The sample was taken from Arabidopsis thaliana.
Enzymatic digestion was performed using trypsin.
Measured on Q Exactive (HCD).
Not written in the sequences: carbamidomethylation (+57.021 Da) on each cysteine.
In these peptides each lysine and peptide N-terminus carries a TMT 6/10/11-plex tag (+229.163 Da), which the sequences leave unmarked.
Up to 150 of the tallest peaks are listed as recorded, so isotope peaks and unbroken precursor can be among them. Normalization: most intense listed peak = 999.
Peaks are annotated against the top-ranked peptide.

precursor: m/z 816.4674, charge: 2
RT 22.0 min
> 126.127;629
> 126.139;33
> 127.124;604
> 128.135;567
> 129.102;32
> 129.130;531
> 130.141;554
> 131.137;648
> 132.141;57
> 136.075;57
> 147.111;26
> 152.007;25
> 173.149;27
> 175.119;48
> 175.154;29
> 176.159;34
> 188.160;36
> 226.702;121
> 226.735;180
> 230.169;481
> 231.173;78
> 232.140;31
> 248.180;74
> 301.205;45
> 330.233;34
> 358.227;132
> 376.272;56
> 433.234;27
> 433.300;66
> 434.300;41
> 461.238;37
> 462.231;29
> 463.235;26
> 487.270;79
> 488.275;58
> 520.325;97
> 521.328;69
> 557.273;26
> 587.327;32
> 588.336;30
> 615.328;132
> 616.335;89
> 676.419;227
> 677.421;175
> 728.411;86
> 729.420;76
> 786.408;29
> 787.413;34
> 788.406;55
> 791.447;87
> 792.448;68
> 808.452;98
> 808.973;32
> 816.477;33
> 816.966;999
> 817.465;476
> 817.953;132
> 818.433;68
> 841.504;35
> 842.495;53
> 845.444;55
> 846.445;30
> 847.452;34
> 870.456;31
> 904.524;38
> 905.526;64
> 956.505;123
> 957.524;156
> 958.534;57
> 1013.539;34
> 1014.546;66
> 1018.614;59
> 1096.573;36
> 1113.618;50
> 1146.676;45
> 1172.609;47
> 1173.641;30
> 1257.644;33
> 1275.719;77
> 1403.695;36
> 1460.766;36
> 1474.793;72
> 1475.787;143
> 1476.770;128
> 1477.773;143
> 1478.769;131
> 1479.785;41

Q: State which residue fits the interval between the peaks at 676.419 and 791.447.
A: The spacing comes out at 115.028. That corresponds to aspartate (D), residue mass 115.027.

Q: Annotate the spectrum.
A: reporter (131.137) | reporter (126.127) | reporter (127.124) | reporter (128.135) | reporter (130.141) | reporter (129.130) | intact tag (230.169) | y5 (676.419) | y5 13C (677.421) | b3 (615.328) | b1 (358.227) | b6 (956.505) | y3 (520.325) | b3 13C (616.335) | y6 (791.447) | b4 (728.411) | b2 (487.270) | intact tag 13C (231.173) | b4 13C (729.420) | y3 13C (521.328) | y6 13C (792.448) | y2 (433.300) | reporter 13C (132.141) | y1 (376.272) | y2 13C (434.300) | y7 (904.524) | b5 (841.504) | a1 (330.233) | b7 (1013.539) | p(2+) (816.477) | a3 (587.327)

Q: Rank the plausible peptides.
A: QEQLLDGVSGK
Estimated probability: 99%

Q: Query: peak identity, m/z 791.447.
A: That peak, m/z 791.447, is y6: the last 6 residues (DGVSGK), charge 1+.

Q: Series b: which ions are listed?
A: b1, b2, b3, b4, b5, b6 and b7.